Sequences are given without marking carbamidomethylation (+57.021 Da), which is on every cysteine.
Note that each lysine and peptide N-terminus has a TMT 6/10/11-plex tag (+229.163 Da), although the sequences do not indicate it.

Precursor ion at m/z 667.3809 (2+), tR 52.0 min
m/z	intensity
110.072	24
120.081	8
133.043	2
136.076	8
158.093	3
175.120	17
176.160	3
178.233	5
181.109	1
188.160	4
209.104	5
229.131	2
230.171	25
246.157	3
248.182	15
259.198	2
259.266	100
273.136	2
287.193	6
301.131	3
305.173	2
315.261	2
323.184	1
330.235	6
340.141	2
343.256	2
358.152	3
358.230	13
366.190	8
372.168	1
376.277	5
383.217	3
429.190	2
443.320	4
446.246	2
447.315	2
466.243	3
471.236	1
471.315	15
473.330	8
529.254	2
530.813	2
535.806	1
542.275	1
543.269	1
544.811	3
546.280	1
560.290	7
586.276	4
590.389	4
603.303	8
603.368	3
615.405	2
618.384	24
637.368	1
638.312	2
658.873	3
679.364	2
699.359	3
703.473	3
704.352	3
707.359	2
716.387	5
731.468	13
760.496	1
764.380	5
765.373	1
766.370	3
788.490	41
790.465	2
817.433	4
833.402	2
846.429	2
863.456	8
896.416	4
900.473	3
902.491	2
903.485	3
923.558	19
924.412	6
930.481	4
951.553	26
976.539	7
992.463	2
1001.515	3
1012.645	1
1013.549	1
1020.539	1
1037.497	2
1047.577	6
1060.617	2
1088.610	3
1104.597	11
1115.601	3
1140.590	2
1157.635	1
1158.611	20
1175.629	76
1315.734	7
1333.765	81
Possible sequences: {"GALFLGYHAR": "99%"}
Chemical formula: C60[13C]4H97N16[15N]O14 | Mass error: -2.5 ppm | Intensity explained: 54% | Bonds covered: 9 of 9
What each peak is:
- parent, 1333.765
- b6, 788.490
- b7, 951.553
- intact tag, 230.171
- b4, 618.384
- immonium H, 110.072
- a7, 923.558
- y1, 175.120
- b3, 471.315
- b2, 358.230
- b5, 731.468
- immonium F, 120.081
- y5, 603.303
- y3-NH3, 366.190
- y7, 863.456
- immonium Y, 136.076
- y8, 976.539
- b1, 287.193
- a2, 330.235
- y9, 1047.577
- y6, 716.387
- a3, 443.320
- a4, 590.389
- y5-NH3, 586.276
- y2, 246.157
- int GYH, 358.152
- b8, 1088.610
- b8++, 544.811
- a5, 703.473
- y1-NH3, 158.093
- y6-NH3, 699.359
- y3, 383.217
- parent-NH3++, 658.873
- a1, 259.198
- int GYHA, 429.190
- y7-NH3, 846.429
- a8, 1060.617
- y4-NH3, 529.254
- y2-NH3, 229.131
- int LGYH, 471.236
- y4, 546.280
- a6, 760.496
- int YHA, 372.168
- b8-H2O++, 535.806

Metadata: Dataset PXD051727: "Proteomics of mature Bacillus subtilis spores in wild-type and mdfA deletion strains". The biological material was derived from Bacillus subtilis PY79. Recorded for this sample: strain: PY79; material: mature spores; extract: high pH reversed-phase peptide fraction; fraction: 7. Digest: trypsin. Tandem mass spectra were obtained on Orbitrap Fusion.